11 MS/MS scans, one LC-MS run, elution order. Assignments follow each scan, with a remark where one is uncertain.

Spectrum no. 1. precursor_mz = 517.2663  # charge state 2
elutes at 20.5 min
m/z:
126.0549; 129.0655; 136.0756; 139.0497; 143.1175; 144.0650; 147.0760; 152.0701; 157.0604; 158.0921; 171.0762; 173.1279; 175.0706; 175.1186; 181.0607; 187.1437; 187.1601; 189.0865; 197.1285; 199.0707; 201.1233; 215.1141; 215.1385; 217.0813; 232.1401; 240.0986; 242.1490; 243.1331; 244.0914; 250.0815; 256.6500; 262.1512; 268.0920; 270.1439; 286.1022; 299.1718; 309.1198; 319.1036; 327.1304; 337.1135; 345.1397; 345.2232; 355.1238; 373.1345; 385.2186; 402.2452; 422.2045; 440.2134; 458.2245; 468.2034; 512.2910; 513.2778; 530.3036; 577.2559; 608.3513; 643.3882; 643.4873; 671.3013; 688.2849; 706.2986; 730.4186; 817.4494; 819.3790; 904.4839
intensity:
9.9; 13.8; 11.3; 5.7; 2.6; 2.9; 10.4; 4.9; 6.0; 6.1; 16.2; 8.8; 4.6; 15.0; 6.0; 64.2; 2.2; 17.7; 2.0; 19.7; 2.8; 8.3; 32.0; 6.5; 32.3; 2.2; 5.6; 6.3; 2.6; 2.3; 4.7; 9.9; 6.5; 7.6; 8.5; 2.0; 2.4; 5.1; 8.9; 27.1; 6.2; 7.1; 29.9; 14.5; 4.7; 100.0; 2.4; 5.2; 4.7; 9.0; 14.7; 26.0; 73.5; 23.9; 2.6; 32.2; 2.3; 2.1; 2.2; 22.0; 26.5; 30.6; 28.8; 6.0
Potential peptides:
  ESSSLQGLGR (confidence 99%)
Bond coverage: 9 of 9 | Observed mass: 1032.518 Da
Fragment annotation: 147.08 -> internal-SS-CO | 157.06 -> internal-SS-H2O | 158.09 -> y1-NH3+ | 173.13 -> internal-SL-CO | 175.07 -> internal-SS | 175.12 -> y1+ | 189.09 -> a2+ | 199.07 -> b2-H2O+ | 201.12 -> internal-SL | 215.11 -> y2-NH3+ | 217.08 -> b2+ | 232.14 -> y2+ | 242.15 -> internal-LQ | 286.10 -> b3-H2O+ | 299.17 -> internal-LQG | 345.22 -> y3+ | 373.13 -> b4-H2O+ | 385.22 -> y4-NH3+ | 402.25 -> y4+ | 513.28 -> y5-NH3+ | 530.30 -> y5+ | 643.39 -> y6+ | 671.30 -> b7-H2O+ | 730.42 -> y7+ | 817.45 -> y8+ | 904.48 -> y9+

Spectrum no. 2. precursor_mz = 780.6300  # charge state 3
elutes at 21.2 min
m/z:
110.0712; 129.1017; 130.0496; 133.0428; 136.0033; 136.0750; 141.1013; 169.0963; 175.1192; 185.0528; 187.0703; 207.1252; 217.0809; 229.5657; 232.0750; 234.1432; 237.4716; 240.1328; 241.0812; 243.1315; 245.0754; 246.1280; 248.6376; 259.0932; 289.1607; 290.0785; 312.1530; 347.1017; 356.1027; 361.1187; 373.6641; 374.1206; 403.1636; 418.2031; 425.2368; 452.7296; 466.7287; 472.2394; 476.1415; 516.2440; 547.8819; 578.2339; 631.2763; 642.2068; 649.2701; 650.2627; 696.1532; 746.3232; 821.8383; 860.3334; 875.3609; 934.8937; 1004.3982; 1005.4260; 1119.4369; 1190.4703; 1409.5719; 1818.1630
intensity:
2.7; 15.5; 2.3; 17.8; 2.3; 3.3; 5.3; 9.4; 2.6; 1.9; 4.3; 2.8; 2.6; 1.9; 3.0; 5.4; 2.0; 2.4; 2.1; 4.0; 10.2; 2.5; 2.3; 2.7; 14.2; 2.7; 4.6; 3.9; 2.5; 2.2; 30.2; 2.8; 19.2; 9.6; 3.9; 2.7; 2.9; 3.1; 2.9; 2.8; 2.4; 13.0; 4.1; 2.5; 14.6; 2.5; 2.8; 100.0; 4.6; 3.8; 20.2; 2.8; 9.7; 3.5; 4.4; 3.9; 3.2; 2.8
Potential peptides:
  LEC[Carbamidomethyl]IDN[Deamidated]DEC[Carbamidomethyl]ADEEPAC[Carbamidomethyl]EGGR (confidence 65%)
  LEC[Carbamidomethyl]IDNDEC[Carbamidomethyl]ADEEPAC[Carbamidomethyl]EGGR via the M+1 peak (confidence 35%)
Observed mass: 2338.868 Da
Fragment annotation, taking the likeliest candidate: 133.04 -> imm(C(cam)) | 141.10 -> internal-PA-CO | 169.10 -> internal-PA | 175.12 -> y1+ | 187.07 -> internal-AD | 217.08 -> internal-DE-CO | 232.08 -> internal-C[Carbamidomethyl]A | 241.08 -> internal-EE-H2O | 243.13 -> b2+ | 245.08 -> internal-DE | 259.09 -> internal-EE | 289.16 -> y3+ | 290.08 -> internal-EC[Carbamidomethyl] | 347.10 -> internal-C[Carbamidomethyl]AD | 361.12 -> internal-EC[Carbamidomethyl]A | 373.66 -> y7++ | 374.12 -> internal-DEE | 403.16 -> b3+ | 418.20 -> y4+ | 476.14 -> internal-DEC[Carbamidomethyl]A | 516.24 -> b4+ | 578.23 -> y5+ | 631.28 -> b5+ | 649.27 -> y6+ | 746.32 -> y7+ | 875.36 -> y8+ | 1004.40 -> y9+ | 1119.44 -> y10+ | 1190.47 -> y11+

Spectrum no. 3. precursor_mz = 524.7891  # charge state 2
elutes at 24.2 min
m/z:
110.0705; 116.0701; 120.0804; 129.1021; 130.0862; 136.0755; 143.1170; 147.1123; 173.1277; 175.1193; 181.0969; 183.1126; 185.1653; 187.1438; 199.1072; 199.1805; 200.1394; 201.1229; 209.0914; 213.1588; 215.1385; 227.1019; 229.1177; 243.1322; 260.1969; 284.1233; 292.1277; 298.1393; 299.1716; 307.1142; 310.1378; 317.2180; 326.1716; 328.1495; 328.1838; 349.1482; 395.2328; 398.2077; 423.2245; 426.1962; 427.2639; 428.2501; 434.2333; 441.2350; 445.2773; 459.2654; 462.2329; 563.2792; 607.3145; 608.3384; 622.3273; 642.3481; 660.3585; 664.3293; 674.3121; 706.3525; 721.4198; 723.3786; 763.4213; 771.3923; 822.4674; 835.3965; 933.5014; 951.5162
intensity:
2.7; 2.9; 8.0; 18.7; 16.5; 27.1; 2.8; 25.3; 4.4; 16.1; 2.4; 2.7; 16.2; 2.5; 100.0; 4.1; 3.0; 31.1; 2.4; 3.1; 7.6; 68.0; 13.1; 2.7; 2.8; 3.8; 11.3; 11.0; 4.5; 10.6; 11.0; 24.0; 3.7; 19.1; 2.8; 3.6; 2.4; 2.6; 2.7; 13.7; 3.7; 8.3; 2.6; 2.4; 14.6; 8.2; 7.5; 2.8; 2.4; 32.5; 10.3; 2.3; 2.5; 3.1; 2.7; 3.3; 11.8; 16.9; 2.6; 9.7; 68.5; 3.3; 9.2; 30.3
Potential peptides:
  PETIYQGIK (confidence 99%)
Bond coverage: 8 of 8 | Observed mass: 1047.564 Da
Fragment annotation: 129.10 -> y1-H2O+ | 130.09 -> y1-NH3+ | 136.08 -> imm(Y) | 147.11 -> y1+ | 187.14 -> internal-TI-CO | 199.11 -> a2+ | 209.09 -> b2-H2O+ | 215.14 -> internal-TI | 227.10 -> b2+ | 260.20 -> y2+ | 292.13 -> internal-YQ | 299.17 -> internal-QGI | 310.14 -> b3-H2O+ | 317.22 -> y3+ | 328.15 -> b3+ | 349.15 -> internal-YQG | 423.22 -> b4-H2O+ | 427.26 -> y4-H2O+ | 428.25 -> y4-NH3+ | 441.24 -> b4+ | 445.28 -> y4+ | 462.23 -> internal-IYQG | 608.34 -> y5+ | 721.42 -> y6+ | 822.47 -> y7+ | 933.50 -> y8-H2O+ | 951.52 -> y8+

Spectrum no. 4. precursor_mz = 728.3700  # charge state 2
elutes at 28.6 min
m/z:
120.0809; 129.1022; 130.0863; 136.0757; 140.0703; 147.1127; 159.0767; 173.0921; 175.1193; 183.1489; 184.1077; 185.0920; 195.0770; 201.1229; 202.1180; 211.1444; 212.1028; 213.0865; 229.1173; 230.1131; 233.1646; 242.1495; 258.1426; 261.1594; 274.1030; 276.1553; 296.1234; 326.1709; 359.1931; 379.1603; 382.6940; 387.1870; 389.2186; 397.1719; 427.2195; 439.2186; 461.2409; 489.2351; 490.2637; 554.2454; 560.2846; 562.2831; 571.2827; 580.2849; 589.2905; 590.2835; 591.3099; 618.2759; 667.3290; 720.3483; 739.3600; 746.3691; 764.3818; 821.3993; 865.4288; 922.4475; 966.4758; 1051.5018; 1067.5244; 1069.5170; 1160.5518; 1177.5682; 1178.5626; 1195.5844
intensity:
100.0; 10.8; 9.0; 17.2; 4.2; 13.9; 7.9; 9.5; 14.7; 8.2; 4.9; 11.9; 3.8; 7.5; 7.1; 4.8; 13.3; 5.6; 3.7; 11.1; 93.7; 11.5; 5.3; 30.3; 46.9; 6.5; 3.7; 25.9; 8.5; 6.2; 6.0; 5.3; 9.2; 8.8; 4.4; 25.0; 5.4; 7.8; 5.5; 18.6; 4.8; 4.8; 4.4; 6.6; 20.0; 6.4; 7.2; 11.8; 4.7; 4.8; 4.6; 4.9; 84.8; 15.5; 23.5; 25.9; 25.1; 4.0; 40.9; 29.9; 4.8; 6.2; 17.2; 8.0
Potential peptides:
  FLQTTTPLDYEK (confidence 99%)
Bond coverage: 10 of 11 | Observed mass: 1454.725 Da
Fragment annotation: 120.08 -> imm(F) | 129.10 -> y1-H2O+ | 130.09 -> y1-NH3+ | 136.08 -> imm(Y) | 147.11 -> y1+ | 183.15 -> internal-PL-CO | 201.12 -> internal-LD-CO | 202.12 -> internal-QT-CO | 211.14 -> internal-PL | 212.10 -> internal-QT-H2O | 229.12 -> internal-LD | 230.11 -> internal-QT | 233.16 -> a2+ | 242.15 -> internal-LQ | 258.14 -> y2-H2O+ | 261.16 -> b2+ | 276.16 -> y2+ | 326.17 -> internal-PLD | 382.69 -> y6++ | 389.22 -> b3+ | 427.22 -> internal-TPLD | 439.22 -> y3+ | 489.24 -> internal-PLDY | 490.26 -> b4+ | 554.25 -> y4+ | 589.29 -> y10-H2O++ | 591.31 -> b5+ | 618.28 -> internal-PLDYE | 667.33 -> y5+ | 746.37 -> y6-H2O+ | 764.38 -> y6+ | 865.43 -> y7+ | 966.48 -> y8+ | 1067.52 -> y9+ | 1177.57 -> y10-H2O+ | 1178.56 -> y10-NH3+ | 1195.58 -> y10+

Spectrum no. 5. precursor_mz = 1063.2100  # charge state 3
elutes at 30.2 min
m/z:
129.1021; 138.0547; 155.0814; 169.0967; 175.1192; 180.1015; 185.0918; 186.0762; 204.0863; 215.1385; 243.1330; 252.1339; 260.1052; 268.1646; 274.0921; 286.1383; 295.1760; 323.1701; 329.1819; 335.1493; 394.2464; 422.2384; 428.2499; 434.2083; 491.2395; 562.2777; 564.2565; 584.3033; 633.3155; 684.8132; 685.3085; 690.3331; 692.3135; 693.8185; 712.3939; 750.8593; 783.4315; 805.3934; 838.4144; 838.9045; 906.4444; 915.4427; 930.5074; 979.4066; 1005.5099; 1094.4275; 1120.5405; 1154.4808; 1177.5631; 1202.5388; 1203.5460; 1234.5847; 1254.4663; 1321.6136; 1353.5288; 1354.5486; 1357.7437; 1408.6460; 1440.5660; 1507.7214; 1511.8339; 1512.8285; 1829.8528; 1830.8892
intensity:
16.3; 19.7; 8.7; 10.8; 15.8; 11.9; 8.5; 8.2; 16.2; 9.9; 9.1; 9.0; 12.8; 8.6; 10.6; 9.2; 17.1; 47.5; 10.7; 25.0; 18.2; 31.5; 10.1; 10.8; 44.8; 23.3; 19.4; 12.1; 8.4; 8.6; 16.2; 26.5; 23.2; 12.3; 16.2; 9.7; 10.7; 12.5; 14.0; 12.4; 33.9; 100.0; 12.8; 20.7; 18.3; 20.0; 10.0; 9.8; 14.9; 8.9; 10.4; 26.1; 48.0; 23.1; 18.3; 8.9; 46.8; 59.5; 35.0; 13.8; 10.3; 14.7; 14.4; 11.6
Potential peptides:
  VATGVFAKPSLSAQPGPAVSSGGDVTLQC[Carbamidomethyl]QTR via the M+1 peak (confidence 90%)
Bond coverage: 15 of 31 | Observed mass: 3186.608 Da (M+1 peak)
Fragment annotation: 175.12 -> y1+ | 252.13 -> internal-PGP | 268.16 -> internal-PAV | 323.17 -> internal-PGPA | 329.18 -> b4+ | 422.24 -> internal-PGPAV | 428.25 -> b5+ | 564.26 -> y4+ | 584.30 -> internal-PSLSAQ | 692.31 -> y5+ | 805.39 -> y6+ | 906.44 -> y7+ | 915.44 -> y18++ | 1005.51 -> y8+ | 1120.54 -> y9+ | 1177.56 -> y10+ | 1234.58 -> y11+ | 1321.61 -> y12+ | 1357.74 -> b14+ | 1408.65 -> y13+ | 1507.72 -> y14+

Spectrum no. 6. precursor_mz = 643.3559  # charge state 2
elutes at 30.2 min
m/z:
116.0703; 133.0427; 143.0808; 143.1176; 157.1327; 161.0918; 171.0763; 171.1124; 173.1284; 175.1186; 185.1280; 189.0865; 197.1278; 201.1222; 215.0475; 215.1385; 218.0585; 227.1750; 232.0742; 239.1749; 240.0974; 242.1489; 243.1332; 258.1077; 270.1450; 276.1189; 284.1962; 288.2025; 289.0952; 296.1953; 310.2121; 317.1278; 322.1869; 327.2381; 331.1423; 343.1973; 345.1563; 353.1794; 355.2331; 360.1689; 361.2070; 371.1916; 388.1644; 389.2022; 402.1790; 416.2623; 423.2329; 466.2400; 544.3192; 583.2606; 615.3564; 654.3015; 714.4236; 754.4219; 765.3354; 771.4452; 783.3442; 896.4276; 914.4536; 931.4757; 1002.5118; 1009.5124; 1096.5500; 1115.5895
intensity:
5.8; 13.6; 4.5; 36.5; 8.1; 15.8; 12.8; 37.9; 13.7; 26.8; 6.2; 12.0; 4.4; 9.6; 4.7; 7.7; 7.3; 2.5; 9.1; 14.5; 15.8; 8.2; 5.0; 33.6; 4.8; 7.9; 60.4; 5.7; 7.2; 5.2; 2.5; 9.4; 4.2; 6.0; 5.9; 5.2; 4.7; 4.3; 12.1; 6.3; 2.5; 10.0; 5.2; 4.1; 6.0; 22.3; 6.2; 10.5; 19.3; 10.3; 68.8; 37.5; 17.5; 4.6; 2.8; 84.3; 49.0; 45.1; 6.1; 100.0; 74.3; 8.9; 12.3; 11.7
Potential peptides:
  GLLAC[Carbamidomethyl]GVAQGALR (confidence 99%)
Bond coverage: 10 of 12 | Observed mass: 1284.697 Da
Fragment annotation: 133.04 -> imm(C(cam)) | 143.12 -> a2+ | 157.13 -> internal-LA-CO | 171.11 -> b2+ | 175.12 -> y1+ | 185.13 -> internal-LA | 218.06 -> internal-C[Carbamidomethyl]G | 227.18 -> internal-LL | 232.07 -> internal-AC[Carbamidomethyl] | 242.15 -> internal-GAL | 284.20 -> b3+ | 288.20 -> y2+ | 289.10 -> internal-AC[Carbamidomethyl]G | 317.13 -> internal-C[Carbamidomethyl]GV | 327.24 -> a4+ | 345.16 -> internal-LAC[Carbamidomethyl] | 355.23 -> b4+ | 388.16 -> internal-AC[Carbamidomethyl]GV | 402.18 -> internal-LAC[Carbamidomethyl]G | 416.26 -> y4+ | 466.24 -> y9++ | 544.32 -> y5+ | 615.36 -> y6+ | 714.42 -> y7+ | 754.42 -> y8-NH3+ | 771.45 -> y8+ | 914.45 -> y9-NH3+ | 931.48 -> y9+ | 1002.51 -> y10+ | 1115.59 -> y11+
Likely also present: TSSLLEAC[Carbamidomethyl]TFR, 2+, precursor 642.82. Ions: 189.09 -> b2+ | 276.12 -> b3+ | 322.19 -> y2+ | 389.20 -> b4+ | 423.23 -> y3+ | 583.26 -> y4+ | 654.30 -> y5+ | 783.34 -> y6+ | 896.43 -> y7+ | 1009.51 -> y8+ | 1096.55 -> y9+

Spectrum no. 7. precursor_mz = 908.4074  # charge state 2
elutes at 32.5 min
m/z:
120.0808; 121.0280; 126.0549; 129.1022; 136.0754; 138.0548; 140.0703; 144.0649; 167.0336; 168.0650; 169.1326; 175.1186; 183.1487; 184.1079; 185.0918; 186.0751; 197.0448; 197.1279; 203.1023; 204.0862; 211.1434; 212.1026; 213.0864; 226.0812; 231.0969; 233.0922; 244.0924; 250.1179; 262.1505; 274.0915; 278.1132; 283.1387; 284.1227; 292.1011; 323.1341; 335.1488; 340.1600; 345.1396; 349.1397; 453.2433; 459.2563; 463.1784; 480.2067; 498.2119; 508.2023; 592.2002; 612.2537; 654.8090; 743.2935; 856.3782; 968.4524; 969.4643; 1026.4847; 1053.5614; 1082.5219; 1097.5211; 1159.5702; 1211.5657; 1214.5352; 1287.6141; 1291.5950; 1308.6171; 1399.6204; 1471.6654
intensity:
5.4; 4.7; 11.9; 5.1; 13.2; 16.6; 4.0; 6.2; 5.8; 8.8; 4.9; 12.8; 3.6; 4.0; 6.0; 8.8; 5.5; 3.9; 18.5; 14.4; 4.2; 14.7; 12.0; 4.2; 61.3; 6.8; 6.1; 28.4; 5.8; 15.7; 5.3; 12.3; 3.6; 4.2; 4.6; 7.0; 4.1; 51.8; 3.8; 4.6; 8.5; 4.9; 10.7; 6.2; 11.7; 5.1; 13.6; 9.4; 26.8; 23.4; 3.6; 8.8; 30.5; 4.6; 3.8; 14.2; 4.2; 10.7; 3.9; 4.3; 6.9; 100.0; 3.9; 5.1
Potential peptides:
  TENYPNAGLIMNYC[Carbamidomethyl]R (confidence 99%)
Bond coverage: 13 of 14 | Observed mass: 1814.800 Da
Fragment annotation: 136.08 -> imm(Y) | 175.12 -> y1+ | 184.11 -> internal-PN-CO | 203.10 -> a2+ | 212.10 -> internal-PN | 213.09 -> b2-H2O+ | 226.08 -> internal-EN-H2O | 231.10 -> b2+ | 244.09 -> internal-EN | 250.12 -> internal-NY-CO | 278.11 -> internal-NY | 283.14 -> internal-PNA | 335.15 -> y2+ | 340.16 -> internal-PNAG | 345.14 -> b3+ | 453.24 -> internal-PNAGL | 480.21 -> a4+ | 498.21 -> y3+ | 508.20 -> b4+ | 612.25 -> y4+ | 654.81 -> y11++ | 743.29 -> y5+ | 856.38 -> y6+ | 969.46 -> y7+ | 1026.48 -> y8+ | 1097.52 -> y9+ | 1211.57 -> y10+ | 1291.60 -> y11-NH3+ | 1308.62 -> y11+ | 1471.67 -> y12+

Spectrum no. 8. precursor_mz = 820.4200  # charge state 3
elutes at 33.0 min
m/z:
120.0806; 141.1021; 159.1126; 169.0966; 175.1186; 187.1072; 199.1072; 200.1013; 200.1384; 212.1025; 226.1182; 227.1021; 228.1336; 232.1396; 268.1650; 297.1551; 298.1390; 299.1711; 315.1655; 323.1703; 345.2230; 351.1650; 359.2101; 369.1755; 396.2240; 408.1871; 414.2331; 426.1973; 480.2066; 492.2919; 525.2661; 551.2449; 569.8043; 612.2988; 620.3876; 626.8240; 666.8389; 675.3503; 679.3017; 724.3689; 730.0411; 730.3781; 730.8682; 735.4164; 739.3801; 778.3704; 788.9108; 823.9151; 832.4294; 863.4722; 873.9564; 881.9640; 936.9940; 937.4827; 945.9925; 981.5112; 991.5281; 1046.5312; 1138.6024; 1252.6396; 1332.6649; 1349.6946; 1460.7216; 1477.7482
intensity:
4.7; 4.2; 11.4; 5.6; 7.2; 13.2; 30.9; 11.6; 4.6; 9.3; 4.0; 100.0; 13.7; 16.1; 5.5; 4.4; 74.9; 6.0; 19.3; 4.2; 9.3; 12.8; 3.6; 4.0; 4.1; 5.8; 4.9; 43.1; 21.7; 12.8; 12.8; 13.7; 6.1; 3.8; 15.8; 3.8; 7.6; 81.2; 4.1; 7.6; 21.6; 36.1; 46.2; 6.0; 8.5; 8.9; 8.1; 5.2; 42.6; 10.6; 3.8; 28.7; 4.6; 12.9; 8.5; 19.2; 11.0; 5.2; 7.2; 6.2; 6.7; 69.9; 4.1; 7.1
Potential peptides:
  QAAPEAQVSVQPNFQQDKFLGR via the M+1 peak (confidence 55%)
  Q[Deamidated]AAPEAQVSVQPNFQQDKFLGR (confidence 30%)
Observed mass: 2458.238 Da (M+1 peak)
Fragment annotation, taking the likeliest candidate: 120.08 -> imm(F) | 141.10 -> internal-AP-CO | 159.11 -> internal-VS-CO | 169.10 -> internal-AP | 175.12 -> y1+ | 187.11 -> internal-VS | 199.11 -> internal-PE-CO | 200.10 -> b2+ | 200.14 -> internal-QV-CO | 212.10 -> internal-PN | 226.12 -> internal-QP | 227.10 -> internal-PE | 228.13 -> internal-QV | 232.14 -> y2+ | 297.16 -> internal-QVS-H2O | 298.14 -> internal-APE | 299.17 -> internal-AQV | 315.17 -> internal-QVS | 345.22 -> y3+ | 351.17 -> b4-NH3+ | 369.18 -> internal-AAPE | 414.23 -> internal-QVSV | 426.20 -> internal-PEAQ | 480.21 -> b5-NH3+ | 492.29 -> y4+ | 525.27 -> internal-PEAQV | 551.24 -> b6-NH3+ | 569.80 -> y9++ | 612.30 -> internal-PEAQVS | 620.39 -> y5+ | 626.82 -> y10++ | 666.84 -> y11-NH3++ | 675.35 -> y11++ | 679.30 -> b7-NH3+ | 730.04 -> y19+++ | 730.38 -> y12-H2O++ | 730.87 -> y12-NH3++ | 735.42 -> y6+ | 739.38 -> y12++ | 778.37 -> b8-NH3+ | 788.91 -> y13++ | 823.92 -> y14-NH3++ | 832.43 -> y14++ | 863.47 -> y7+ | 881.96 -> y15++ | 936.99 -> y16-H2O++ | 937.48 -> y16-NH3++ | 945.99 -> y16++ | 991.53 -> y8+ | 1138.60 -> y9+ | 1252.64 -> y10+ | 1332.66 -> y11-NH3+ | 1349.69 -> y11+ | 1460.72 -> y12-NH3+ | 1477.75 -> y12+

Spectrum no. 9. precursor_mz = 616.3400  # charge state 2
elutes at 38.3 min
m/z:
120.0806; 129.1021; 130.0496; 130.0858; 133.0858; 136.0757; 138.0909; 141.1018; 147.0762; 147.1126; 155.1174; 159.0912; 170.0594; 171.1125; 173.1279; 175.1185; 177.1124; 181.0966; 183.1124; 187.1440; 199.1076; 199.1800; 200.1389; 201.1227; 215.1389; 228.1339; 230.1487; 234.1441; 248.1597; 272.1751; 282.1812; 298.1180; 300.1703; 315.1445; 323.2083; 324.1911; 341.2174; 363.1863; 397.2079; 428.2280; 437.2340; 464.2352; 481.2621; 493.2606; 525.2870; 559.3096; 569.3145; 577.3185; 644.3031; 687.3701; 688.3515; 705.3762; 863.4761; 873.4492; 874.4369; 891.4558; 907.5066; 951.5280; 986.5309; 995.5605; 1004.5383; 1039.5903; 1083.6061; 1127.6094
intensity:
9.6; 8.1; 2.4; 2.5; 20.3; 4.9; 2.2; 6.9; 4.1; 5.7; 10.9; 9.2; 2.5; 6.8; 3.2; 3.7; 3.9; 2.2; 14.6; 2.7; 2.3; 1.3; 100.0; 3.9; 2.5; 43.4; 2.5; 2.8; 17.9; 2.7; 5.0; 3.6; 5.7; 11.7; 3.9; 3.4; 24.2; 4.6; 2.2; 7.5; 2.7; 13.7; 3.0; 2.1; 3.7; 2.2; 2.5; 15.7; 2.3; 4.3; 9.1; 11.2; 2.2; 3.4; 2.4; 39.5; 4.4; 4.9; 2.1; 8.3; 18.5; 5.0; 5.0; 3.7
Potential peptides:
  NLIWQLTDTK (confidence 99%)
Bond coverage: 9 of 9 | Observed mass: 1230.665 Da
Fragment annotation: 129.10 -> y1-H2O+ | 130.09 -> y1-NH3+ | 147.11 -> y1+ | 159.09 -> imm(W) | 187.14 -> internal-LT-CO | 200.14 -> a2+ | 215.14 -> internal-LT | 228.13 -> b2+ | 230.15 -> y2-H2O+ | 248.16 -> y2+ | 272.18 -> internal-IW-CO | 300.17 -> internal-IW | 315.14 -> internal-WQ | 323.21 -> b3-H2O+ | 324.19 -> b3-NH3+ | 341.22 -> b3+ | 363.19 -> y3+ | 428.23 -> internal-IWQ | 464.24 -> y4+ | 559.31 -> y9++ | 577.32 -> y5+ | 687.37 -> y6-H2O+ | 688.35 -> y6-NH3+ | 705.38 -> y6+ | 873.45 -> y7-H2O+ | 874.44 -> y7-NH3+ | 891.46 -> y7+ | 986.53 -> y8-H2O+ | 1004.54 -> y8+

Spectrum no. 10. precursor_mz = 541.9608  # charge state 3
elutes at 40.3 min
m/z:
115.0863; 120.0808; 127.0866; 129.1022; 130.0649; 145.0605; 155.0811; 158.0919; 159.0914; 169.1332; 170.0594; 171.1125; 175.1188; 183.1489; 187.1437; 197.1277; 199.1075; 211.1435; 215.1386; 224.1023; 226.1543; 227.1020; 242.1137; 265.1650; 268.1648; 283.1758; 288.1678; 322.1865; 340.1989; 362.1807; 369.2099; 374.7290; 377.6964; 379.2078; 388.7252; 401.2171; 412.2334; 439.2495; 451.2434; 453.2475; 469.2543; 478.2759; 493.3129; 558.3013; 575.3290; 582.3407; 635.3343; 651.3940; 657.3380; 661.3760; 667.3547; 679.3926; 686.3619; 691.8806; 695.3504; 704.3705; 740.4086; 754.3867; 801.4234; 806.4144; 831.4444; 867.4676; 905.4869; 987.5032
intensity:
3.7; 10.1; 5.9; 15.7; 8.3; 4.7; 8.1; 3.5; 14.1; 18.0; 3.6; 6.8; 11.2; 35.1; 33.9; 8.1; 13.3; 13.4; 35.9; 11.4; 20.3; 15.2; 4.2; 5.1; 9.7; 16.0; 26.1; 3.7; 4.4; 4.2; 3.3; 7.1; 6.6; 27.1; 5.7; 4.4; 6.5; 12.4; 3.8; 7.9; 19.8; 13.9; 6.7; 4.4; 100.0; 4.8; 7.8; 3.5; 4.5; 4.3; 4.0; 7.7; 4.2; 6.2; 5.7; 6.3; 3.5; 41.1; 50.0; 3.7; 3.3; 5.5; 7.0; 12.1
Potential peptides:
  [Carbamyl]-TPLGPKWPEPVFGR (confidence 98%)
Bond coverage: 11 of 13 | Observed mass: 1622.861 Da
Fragment annotation: 120.08 -> imm(F) | 127.09 -> internal-GP-CO | 145.06 -> b1+ | 155.08 -> internal-GP | 158.09 -> y1-NH3+ | 159.09 -> imm(W) | 169.13 -> internal-PV-CO | 171.11 -> internal-LG | 175.12 -> y1+ | 183.15 -> internal-PL-CO | 197.13 -> internal-PV | 199.11 -> internal-PE-CO | 211.14 -> internal-PL | 224.10 -> b2-H2O+ | 226.15 -> internal-PK | 227.10 -> internal-PE | 242.11 -> b2+ | 268.16 -> internal-PLG | 283.18 -> internal-GPK | 288.17 -> y5++ | 362.18 -> y3-NH3+ | 379.21 -> y3+ | 401.22 -> y7++ | 412.23 -> internal-PKW | 469.25 -> internal-GPKW | 478.28 -> y4+ | 493.31 -> internal-PLGPK | 558.30 -> y9++ | 575.33 -> y5+ | 635.33 -> y11++ | 679.39 -> internal-PLGPKW | 686.36 -> y6-H2O+ | 691.88 -> y12++ | 704.37 -> y6+ | 740.41 -> y13++ | 801.42 -> y7+ | 806.41 -> b7-NH3+ | 987.50 -> y8+

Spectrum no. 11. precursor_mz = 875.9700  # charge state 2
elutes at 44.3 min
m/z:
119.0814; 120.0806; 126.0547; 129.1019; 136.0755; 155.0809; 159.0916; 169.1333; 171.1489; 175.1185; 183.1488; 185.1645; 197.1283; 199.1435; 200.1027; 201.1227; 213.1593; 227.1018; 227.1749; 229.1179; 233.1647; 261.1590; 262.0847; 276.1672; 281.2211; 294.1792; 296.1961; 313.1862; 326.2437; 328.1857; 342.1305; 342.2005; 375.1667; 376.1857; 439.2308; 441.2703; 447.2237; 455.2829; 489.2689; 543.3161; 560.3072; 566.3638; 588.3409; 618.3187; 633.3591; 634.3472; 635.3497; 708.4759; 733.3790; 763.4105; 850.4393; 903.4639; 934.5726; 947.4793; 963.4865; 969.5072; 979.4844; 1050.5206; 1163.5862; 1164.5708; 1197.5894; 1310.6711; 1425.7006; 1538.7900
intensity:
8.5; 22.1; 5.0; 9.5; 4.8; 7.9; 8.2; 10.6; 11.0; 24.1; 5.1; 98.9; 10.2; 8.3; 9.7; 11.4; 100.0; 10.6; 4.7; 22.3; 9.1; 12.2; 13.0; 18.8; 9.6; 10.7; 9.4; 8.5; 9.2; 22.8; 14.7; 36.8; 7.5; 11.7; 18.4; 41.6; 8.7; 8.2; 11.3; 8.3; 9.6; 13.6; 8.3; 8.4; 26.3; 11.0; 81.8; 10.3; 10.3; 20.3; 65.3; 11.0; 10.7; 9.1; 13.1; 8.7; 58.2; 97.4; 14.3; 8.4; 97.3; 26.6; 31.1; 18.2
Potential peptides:
  LVLDLFAESQPVYTR (confidence 99%)
Bond coverage: 12 of 14 | Observed mass: 1749.925 Da
Fragment annotation: 120.08 -> imm(F) | 136.08 -> imm(Y) | 169.13 -> internal-PV-CO | 175.12 -> y1+ | 185.16 -> a2+ | 197.13 -> internal-PV | 201.12 -> internal-LD-CO | 213.16 -> b2+ | 229.12 -> internal-LD | 233.16 -> internal-LF-CO | 261.16 -> internal-LF | 276.17 -> y2+ | 326.24 -> b3+ | 328.19 -> internal-VLD | 342.20 -> internal-LDL | 376.19 -> internal-DLF | 439.23 -> y3+ | 441.27 -> b4+ | 447.22 -> internal-DLFA | 489.27 -> internal-LDLF | 618.32 -> y5-NH3+ | 635.35 -> y5+ | 763.41 -> y6+ | 850.44 -> y7+ | 979.48 -> y8+ | 1050.52 -> y9+ | 1197.59 -> y10+ | 1310.67 -> y11+ | 1425.70 -> y12+ | 1538.79 -> y13+

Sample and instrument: Organism of origin: Homo sapiens. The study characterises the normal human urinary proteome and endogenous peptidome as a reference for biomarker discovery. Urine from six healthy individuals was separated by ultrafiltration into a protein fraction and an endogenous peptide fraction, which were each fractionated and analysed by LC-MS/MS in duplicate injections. Recorded for this sample: material: urine; clinical group: healthy; extract: protein fraction (ultrafiltration retentate, digested); fraction: fraction 3-5; method: LC-MS/MS, Q Exactive. The spectra were recorded with HCD fragmentation.